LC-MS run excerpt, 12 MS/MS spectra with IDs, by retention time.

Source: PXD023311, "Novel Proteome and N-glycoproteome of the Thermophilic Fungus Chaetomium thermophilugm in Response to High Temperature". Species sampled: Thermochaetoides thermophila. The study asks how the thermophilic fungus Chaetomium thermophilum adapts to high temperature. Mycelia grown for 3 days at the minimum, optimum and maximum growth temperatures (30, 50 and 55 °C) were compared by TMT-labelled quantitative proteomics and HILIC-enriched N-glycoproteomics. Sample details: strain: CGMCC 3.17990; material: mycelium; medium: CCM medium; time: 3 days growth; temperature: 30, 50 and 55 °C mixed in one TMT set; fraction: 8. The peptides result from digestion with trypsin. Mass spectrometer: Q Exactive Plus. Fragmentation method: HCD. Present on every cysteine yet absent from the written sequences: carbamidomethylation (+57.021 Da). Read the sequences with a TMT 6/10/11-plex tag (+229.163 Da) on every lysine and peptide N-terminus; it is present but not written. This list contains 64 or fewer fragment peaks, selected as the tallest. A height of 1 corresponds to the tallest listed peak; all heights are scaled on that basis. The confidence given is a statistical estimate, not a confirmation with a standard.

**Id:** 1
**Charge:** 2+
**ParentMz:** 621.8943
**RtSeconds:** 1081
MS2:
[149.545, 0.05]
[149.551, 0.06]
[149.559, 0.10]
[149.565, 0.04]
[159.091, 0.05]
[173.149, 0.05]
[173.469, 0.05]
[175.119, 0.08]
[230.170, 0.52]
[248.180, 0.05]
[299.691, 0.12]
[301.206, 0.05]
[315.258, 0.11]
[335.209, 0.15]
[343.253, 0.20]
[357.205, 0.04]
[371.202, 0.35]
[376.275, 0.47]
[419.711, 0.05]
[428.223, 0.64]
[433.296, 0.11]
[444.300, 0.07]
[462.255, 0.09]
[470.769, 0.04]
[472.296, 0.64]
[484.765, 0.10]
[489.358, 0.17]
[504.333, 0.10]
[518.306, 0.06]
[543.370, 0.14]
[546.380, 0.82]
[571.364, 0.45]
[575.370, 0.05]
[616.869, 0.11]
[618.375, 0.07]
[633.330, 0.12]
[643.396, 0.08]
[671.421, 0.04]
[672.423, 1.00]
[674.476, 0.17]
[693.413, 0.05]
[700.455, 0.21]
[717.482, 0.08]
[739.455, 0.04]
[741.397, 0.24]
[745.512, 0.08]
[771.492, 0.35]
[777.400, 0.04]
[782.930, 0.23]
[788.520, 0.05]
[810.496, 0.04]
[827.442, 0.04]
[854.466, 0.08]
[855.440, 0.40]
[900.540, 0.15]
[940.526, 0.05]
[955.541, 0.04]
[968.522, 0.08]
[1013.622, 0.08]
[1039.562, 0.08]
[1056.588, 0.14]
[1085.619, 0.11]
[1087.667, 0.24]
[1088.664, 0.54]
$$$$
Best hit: LEVPAAGK (99%)
Identified fragments: y5+ 672.423, b2+ 472.296, tag ion 230.170, y1+ 376.275, b3+ 571.364, y6+ 771.492, b1+ 343.253, y7+ 900.540, a3+ 543.370, y2+ 433.296, a1+ 315.258, y3+ 504.333, a2+ 444.300, y4+ 575.370, b6+ 810.496, b5+ 739.455

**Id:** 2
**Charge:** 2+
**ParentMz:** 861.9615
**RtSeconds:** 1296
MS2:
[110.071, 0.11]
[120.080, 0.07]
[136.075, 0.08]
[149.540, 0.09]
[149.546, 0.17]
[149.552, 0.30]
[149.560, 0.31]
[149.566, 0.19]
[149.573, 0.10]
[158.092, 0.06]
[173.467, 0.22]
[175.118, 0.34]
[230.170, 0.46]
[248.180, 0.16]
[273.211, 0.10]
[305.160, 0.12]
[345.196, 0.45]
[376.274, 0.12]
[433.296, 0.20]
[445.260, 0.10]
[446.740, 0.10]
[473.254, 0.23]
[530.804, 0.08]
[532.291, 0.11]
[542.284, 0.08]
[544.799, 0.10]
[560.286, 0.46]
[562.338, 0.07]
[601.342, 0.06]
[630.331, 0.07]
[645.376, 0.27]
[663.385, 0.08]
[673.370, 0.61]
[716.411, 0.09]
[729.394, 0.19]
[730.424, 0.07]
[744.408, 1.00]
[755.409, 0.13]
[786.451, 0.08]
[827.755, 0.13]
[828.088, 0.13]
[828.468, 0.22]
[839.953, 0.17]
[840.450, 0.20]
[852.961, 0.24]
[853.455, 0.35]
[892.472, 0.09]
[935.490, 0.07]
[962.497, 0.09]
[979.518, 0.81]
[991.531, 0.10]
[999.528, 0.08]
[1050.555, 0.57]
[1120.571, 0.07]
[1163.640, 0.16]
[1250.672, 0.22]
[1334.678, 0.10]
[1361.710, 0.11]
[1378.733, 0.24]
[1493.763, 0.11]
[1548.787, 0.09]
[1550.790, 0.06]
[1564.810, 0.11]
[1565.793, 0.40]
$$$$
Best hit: DQSIAPGTTSTLFR (99%)
Identified fragments: b5+ 744.408, y9+ 979.518, b4+ 673.370, y10+ 1050.555, b3+ 560.286, tag ion 230.170, b1+ 345.196, p-NH3++ 853.455, y1+ 175.118, a4+ 645.376, y13+ 1378.733, p-H2O++ 852.961, b2+ 473.254, y12+ 1250.672, y11+ 1163.640, y2-NH3+ 305.160, y13-NH3+ 1361.710, a3+ 532.291, a2+ 445.260, a5+ 716.411, y9-NH3+ 962.497, b8+ 999.528, immonium F 120.080, y1-NH3+ 158.092

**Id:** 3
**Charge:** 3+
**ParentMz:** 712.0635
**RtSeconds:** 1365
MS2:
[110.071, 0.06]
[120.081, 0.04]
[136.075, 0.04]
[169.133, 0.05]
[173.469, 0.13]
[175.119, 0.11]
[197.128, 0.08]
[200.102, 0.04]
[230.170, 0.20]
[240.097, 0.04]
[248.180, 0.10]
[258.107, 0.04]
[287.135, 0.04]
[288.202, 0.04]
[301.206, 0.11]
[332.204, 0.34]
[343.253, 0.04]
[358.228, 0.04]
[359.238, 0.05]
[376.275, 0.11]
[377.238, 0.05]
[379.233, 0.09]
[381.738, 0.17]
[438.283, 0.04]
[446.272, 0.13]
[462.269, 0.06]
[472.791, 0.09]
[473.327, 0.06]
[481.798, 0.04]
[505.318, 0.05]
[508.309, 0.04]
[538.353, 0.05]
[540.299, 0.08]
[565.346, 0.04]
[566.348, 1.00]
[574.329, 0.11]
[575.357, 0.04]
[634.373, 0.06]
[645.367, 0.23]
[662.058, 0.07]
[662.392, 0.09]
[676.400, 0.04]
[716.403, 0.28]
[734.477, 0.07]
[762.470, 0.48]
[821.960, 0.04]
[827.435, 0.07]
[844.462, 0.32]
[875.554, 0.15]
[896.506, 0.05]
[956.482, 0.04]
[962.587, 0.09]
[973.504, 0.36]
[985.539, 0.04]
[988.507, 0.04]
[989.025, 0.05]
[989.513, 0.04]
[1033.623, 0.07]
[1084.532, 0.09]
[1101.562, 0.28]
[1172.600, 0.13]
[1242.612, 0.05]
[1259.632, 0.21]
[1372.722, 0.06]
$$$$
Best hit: APPAPVLSAQEQAAQSALR (99%)
Identified fragments: b4+ 566.348, b6+ 762.470, y9+ 973.504, y8+ 844.462, y10+ 1101.562, y7+ 716.403, y6+ 645.367, y12+ 1259.632, tag ion 230.170, b7+ 875.554, y4+ 446.272, y11+ 1172.600, b1+ 301.206, y1+ 175.119, y5+ 574.329, b8+ 962.587, y10-NH3+ 1084.532, int(PV) 197.128, b9+ 1033.623, y8-NH3+ 827.435, a6+ 734.477, int(PPAPV) 462.269, y13+ 1372.722, y12-NH3+ 1242.612, y3+ 359.238, a4+ 538.353, int(PV-CO) 169.133, int(AQ) 200.102, int(SAQ) 287.135, int(QE) 258.107, int(PPAPVL) 575.357, y9-NH3+ 956.482, y2+ 288.202, int(QE-H2O) 240.097

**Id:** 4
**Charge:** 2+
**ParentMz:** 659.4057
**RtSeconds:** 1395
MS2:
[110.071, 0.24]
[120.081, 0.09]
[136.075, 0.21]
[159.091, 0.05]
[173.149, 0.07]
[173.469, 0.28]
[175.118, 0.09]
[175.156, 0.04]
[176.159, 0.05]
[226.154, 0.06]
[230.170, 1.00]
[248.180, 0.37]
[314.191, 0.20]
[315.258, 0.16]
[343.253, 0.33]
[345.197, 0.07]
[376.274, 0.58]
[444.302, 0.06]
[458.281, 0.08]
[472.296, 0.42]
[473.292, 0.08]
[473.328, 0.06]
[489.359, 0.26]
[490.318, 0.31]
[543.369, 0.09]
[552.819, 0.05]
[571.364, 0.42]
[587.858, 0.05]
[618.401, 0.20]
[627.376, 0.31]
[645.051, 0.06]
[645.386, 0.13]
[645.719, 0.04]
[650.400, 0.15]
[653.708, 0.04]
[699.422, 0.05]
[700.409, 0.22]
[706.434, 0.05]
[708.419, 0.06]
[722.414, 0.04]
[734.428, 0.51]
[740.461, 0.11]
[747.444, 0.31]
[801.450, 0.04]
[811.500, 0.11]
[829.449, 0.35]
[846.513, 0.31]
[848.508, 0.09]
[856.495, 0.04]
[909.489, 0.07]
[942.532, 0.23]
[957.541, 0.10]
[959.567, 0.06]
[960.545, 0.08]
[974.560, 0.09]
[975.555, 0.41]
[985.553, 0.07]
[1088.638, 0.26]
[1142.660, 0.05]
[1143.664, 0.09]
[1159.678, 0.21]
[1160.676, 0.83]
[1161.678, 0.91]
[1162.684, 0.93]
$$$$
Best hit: LEVEELK (99%)
Identified fragments: tag ion 230.170, y1+ 376.274, b3+ 571.364, b2+ 472.296, y6+ 975.555, b5+ 829.449, b1+ 343.253, y5+ 846.513, y4+ 747.444, y2+ 489.359, b6+ 942.532, b4+ 700.409, y3+ 618.401, a1+ 315.258, p-H2O++ 650.400, y6-H2O+ 957.541, a3+ 543.369, a2+ 444.302, a5+ 801.450

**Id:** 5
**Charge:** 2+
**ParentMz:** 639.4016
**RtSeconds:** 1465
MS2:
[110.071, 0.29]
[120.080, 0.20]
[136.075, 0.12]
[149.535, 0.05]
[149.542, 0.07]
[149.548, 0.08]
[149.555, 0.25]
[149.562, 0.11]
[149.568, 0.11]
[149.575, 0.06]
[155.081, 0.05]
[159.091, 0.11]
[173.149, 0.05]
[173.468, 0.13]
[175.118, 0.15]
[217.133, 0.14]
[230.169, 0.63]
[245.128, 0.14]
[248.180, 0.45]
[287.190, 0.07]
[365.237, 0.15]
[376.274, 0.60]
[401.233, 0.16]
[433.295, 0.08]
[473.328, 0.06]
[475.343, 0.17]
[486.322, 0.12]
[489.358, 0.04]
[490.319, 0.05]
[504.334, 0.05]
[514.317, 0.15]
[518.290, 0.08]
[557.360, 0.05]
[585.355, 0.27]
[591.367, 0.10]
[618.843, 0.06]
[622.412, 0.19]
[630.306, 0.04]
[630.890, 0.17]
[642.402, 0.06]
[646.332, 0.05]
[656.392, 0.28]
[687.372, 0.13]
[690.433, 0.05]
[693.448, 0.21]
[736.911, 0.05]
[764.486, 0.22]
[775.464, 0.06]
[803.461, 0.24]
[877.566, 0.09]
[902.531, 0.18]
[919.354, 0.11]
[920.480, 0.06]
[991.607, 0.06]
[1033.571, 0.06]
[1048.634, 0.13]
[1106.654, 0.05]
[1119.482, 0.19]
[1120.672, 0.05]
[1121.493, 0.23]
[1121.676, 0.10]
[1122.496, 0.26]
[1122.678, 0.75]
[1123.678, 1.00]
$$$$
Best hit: GNLAAFVK (99%)
Identified fragments: tag ion 230.169, y1+ 376.274, b5+ 656.392, b4+ 585.355, b6+ 803.461, y5+ 764.486, y4+ 693.448, immonium F 120.080, y3+ 622.412, b7+ 902.531, p-NH3++ 630.890, y2+ 475.343, b2+ 401.233, b3+ 514.317, a3+ 486.322, y6+ 877.566, b1+ 287.190, y7+ 991.607, a6+ 775.464, a4+ 557.360

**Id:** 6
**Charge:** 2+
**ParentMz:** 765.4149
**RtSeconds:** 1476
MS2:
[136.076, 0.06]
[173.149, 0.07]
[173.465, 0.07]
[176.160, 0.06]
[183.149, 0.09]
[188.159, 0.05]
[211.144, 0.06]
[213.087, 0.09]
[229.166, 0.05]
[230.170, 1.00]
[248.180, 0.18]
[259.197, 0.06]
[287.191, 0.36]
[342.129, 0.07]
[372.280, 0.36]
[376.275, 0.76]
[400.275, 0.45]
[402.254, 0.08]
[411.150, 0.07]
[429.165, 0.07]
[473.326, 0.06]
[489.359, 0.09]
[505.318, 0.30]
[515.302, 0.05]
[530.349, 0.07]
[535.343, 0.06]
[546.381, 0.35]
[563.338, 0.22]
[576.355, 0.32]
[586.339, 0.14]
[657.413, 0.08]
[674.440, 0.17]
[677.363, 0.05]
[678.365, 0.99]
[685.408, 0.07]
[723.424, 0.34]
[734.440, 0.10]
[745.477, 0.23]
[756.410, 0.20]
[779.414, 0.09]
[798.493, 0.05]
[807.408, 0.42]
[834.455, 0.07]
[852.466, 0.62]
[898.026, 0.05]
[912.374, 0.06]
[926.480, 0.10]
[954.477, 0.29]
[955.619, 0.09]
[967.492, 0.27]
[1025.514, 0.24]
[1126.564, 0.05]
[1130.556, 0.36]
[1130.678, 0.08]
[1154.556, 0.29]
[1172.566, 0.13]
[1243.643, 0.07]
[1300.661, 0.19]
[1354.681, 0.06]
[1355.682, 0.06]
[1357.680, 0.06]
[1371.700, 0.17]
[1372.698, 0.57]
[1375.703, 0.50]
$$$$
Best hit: GIYDEFAEK (99%)
Identified fragments: tag ion 230.170, b4+ 678.365, y1+ 376.275, y5+ 852.466, b2+ 400.275, b5+ 807.408, y7+ 1130.556, a2+ 372.280, b1+ 287.191, y4+ 723.424, y3+ 576.355, y2+ 505.318, b6+ 954.477, b8+ 1154.556, y6+ 967.492, b7+ 1025.514, b3+ 563.338, p-H2O++ 756.410, a6+ 926.480, a5+ 779.414, y8+ 1243.643, y5-H2O+ 834.455, a3+ 535.343, immonium Y 136.076, a1+ 259.197, a8+ 1126.564

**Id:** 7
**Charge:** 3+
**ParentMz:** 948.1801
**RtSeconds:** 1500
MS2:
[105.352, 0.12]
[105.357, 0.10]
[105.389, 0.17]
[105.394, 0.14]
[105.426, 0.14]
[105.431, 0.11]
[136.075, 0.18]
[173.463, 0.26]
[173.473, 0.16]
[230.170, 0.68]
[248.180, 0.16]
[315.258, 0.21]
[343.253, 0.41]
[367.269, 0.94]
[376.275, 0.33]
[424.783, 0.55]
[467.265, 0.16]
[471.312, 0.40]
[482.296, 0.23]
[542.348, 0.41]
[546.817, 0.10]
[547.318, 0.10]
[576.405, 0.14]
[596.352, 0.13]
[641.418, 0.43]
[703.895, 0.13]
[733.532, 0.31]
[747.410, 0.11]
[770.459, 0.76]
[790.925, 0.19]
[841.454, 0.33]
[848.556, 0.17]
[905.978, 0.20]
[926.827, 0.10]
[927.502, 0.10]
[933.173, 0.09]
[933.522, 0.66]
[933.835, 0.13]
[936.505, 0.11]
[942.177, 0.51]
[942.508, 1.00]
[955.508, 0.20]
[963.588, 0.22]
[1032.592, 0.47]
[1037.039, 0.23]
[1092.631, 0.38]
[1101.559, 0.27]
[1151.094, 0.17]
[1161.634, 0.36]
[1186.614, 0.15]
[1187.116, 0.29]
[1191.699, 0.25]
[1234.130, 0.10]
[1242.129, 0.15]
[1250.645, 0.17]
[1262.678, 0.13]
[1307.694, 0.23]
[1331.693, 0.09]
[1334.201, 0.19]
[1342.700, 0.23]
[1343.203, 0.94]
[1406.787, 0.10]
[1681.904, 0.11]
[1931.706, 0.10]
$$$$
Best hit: LQAVEYVETSSSQVEDDKK (99%)
Identified fragments: p-NH3+++ 942.508, y2++ 367.269, b5+ 770.459, tag ion 230.170, b6+ 933.522, y3++ 424.783, p-H2O+++ 942.177, b7+ 1032.592, b4+ 641.418, b3+ 542.348, b1+ 343.253, b2+ 471.312, y5+ 1092.631, b8+ 1161.634, y1+ 376.275, y11++ 841.454, y2+ 733.532, y17++ iso1 1187.116, y15++ 1101.559, y6+ 1191.699, y14++ 1037.039, y4++ 482.296, y4+ 963.588, a1+ 315.258, y12++ 905.978, y13++ 955.508, y10++ 790.925, immonium Y 136.075, y18++ 1250.645, y3+ 848.556, y16++ 1151.094, y17++ 1186.614, y18-NH3++ 1242.129, y6++ 596.352, b9+ 1262.678, y8++ 703.895, y11+ 1681.904, y9++ 747.410, b18++ 1234.130, y5++ iso1 547.318, y5++ 546.817, y8+ 1406.787, b10-H2O+ 1331.693

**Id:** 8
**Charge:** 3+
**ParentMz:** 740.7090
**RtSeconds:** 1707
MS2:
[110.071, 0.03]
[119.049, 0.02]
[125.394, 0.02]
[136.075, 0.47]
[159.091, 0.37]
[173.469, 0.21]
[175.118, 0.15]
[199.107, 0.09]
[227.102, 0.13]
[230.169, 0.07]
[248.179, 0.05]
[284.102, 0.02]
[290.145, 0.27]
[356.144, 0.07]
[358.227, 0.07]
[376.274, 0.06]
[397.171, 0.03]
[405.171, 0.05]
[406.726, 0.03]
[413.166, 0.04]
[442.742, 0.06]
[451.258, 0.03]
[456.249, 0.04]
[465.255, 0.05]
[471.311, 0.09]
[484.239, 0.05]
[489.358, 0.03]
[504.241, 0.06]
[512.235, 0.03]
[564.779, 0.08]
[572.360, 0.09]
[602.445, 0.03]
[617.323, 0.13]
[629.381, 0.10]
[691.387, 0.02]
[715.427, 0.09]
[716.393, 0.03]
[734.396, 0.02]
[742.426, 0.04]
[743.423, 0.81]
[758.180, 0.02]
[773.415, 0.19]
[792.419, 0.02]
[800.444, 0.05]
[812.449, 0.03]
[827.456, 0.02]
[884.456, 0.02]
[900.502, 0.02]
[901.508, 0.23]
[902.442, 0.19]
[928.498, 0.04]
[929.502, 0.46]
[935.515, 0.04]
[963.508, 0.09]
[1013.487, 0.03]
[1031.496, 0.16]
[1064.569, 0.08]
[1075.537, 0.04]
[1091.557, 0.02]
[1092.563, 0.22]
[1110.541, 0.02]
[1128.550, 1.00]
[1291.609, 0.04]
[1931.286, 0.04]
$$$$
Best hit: QLTGNWYPEEGVLVDDR (99%)
Identified fragments: y10+ 1128.550, b5+ 743.423, immonium Y 136.075, b6+ 929.502, immonium W 159.091, y2+ 290.145, a6+ 901.508, b7+ 1092.563, y7+ 773.415, y9+ 1031.496, y1+ 175.118, y5+ 617.323, int(PE) 227.102, b4+ 629.381, b3+ 572.360, int(PE-CO) 199.107, b2+ 471.311, a5+ 715.427, a7+ 1064.569, y10++ 564.779, int(PEE) 356.144, tag ion 230.169, b1+ 358.227, y4+ 504.241, y3+ 405.171, int(PEEG) 413.166, y11+ 1291.609, b7-NH3+ 1075.537, y6+ 716.393, int(PEEGV) 512.235, y9-H2O+ 1013.487, y10-H2O+ 1110.541

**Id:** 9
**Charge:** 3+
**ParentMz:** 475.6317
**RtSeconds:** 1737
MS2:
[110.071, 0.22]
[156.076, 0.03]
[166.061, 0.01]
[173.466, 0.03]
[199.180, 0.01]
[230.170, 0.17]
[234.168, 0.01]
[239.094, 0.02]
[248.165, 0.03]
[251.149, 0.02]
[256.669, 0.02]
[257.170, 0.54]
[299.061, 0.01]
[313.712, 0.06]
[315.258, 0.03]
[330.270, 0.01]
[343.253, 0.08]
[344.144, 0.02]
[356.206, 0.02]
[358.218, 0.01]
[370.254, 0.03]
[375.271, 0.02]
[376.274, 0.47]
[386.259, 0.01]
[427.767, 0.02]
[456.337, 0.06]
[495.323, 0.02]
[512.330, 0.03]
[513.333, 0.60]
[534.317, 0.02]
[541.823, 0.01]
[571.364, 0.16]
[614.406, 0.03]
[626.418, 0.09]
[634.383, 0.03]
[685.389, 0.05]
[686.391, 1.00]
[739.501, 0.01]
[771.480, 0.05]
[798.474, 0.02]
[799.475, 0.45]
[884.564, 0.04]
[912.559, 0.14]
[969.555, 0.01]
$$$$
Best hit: IIDDLIHK (99%)
Identified fragments: b4+ 686.391, y2+ 513.333, y2++ 257.170, y1+ 376.274, b5+ 799.475, immonium H 110.071, tag ion 230.170, b3+ 571.364, b6+ 912.559, y3+ 626.418, b1+ 343.253, b2+ 456.337, y3++ 313.712, a5+ 771.480, a6+ 884.564, a1+ 315.258, y4++ 370.254, int(IH) 251.149, y2-H2O+ 495.323, y5++ 427.767, int(IDD) 344.144, y7++ 541.823, y6+ 969.555, y4+ 739.501

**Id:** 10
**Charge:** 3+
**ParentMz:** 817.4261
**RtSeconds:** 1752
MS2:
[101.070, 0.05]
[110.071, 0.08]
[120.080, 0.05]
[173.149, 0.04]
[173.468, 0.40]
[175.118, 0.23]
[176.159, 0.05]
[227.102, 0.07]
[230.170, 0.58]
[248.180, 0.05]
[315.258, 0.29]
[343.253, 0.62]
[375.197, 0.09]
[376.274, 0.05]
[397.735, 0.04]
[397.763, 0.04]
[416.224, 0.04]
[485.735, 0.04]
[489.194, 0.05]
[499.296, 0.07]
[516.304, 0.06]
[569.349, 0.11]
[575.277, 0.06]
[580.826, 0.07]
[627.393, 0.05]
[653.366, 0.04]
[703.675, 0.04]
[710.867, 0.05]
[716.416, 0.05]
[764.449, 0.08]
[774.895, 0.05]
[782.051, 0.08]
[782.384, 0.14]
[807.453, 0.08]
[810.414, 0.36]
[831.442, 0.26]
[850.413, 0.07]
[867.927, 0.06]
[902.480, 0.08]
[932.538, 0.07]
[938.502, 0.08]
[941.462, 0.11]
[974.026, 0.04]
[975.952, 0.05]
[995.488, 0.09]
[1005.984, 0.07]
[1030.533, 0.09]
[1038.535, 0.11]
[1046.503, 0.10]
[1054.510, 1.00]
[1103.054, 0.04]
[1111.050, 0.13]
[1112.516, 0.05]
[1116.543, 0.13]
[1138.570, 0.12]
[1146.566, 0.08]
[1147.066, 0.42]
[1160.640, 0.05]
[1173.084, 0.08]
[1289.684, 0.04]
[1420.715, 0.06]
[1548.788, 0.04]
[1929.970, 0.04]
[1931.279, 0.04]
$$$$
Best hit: LPEFDAQMEEVKAEAER (99%)
Identified fragments: y16++ 1054.510, b1+ 343.253, tag ion 230.170, y12++ 810.414, a1+ 315.258, b5+ 831.442, y1+ 175.118, b16++ 1138.570, b14++ 1038.535, b3+ 569.349, y14++ 941.462, y3+ 375.197, b7+ 1030.533, b6+ 902.480, b12++ 938.502, y8++ 580.826, y6+ 932.538, y15++ 1005.984, int(PE) 227.102, y10+ 1420.715, y5+ 575.277, y13++ 867.927, y7++ 516.304, y11++ 774.895, immonium Q 101.070, int(PEFD) 489.194, immonium F 120.080, y10++ 710.867, y8+ 1160.640, b4+ 716.416, y11+ 1548.788, y9+ 1289.684

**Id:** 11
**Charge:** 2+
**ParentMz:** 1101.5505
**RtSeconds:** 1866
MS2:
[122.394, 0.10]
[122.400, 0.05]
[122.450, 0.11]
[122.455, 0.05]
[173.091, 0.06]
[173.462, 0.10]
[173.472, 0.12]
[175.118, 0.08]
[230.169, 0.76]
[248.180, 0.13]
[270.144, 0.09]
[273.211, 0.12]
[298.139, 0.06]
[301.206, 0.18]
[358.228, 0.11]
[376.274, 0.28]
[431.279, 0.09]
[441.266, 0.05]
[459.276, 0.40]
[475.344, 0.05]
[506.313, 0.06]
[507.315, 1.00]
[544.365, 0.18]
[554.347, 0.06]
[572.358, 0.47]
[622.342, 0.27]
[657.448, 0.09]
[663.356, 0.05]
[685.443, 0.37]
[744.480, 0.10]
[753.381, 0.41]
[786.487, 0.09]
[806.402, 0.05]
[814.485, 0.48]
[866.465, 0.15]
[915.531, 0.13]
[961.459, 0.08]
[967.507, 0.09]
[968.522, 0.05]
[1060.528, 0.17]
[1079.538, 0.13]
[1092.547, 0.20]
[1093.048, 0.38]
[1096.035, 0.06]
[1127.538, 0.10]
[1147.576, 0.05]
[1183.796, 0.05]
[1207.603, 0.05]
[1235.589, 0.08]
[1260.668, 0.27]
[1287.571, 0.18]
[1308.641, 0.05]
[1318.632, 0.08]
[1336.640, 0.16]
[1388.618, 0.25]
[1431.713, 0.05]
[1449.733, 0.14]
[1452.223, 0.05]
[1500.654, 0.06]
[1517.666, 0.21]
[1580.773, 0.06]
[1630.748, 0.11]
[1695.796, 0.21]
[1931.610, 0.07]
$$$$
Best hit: AGTLLETCCTIMDMK (99%)
Identified fragments: y2+ 507.315, tag ion 230.169, b6+ 814.485, b4+ 572.358, y4+ 753.381, b3+ 459.276, p-NH3++ 1093.048, b5+ 685.443, y1+ 376.274, y3+ 622.342, y9+ 1388.618, y10+ 1517.666, b13+ 1695.796, p-H2O++ 1092.547, a4+ 544.365, b1+ 301.206, y8+ 1287.571, b10+ 1336.640, y5+ 866.465, b11+ 1449.733, b7+ 915.531, a1+ 273.211, b2+ 358.228, y11+ 1630.748, y7+ 1127.538, a6+ 786.487, a5+ 657.448, y6+ 967.507, a3+ 431.279, b9+ 1235.589, b10-H2O+ 1318.632, b12+ 1580.773, b4-H2O+ 554.347, a9+ 1207.603, b11-H2O+ 1431.713, b3-H2O+ 441.266, a10+ 1308.641

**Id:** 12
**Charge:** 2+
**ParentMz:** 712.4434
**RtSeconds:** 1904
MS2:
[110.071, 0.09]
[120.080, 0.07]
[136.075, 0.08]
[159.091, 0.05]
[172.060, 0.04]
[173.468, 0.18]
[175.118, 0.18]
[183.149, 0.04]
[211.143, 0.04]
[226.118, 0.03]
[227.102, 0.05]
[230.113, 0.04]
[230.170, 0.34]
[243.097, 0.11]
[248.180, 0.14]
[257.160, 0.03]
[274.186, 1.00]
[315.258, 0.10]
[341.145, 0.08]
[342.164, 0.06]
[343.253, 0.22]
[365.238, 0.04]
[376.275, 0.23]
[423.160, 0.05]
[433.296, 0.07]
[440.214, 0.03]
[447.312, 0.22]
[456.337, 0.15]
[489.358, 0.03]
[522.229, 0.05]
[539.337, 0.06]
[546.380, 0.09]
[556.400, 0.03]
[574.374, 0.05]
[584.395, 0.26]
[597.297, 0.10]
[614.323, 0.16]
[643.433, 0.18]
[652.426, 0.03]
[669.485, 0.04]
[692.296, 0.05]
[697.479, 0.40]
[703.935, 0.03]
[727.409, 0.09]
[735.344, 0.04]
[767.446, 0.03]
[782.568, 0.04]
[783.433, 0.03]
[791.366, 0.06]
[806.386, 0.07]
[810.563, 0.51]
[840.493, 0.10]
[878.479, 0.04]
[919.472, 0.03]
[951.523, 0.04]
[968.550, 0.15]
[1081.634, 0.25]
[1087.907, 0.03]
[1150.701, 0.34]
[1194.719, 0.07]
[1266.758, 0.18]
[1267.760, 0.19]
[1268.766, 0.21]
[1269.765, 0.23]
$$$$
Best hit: LLQLLPQDVR (99%)
Identified fragments: y2+ 274.186, b5+ 810.563, b4+ 697.479, b8+ 1150.701, tag ion 230.170, b3+ 584.395, y9+ 1081.634, b1+ 343.253, y1+ 175.118, y5+ 614.323, y8+ 968.550, b2+ 456.337, y7+ 840.493, y5-NH3+ 597.297, a1+ 315.258, y6+ 727.409, int(PQD) 341.145, a5+ 782.568, int(LP-CO) 183.149, int(LP) 211.143, y8-NH3+ 951.523, a4+ 669.485, p-NH3++ 703.935, int(PQ) 226.118, a3+ 556.400, int(PQDV) 440.214, y2-NH3+ 257.160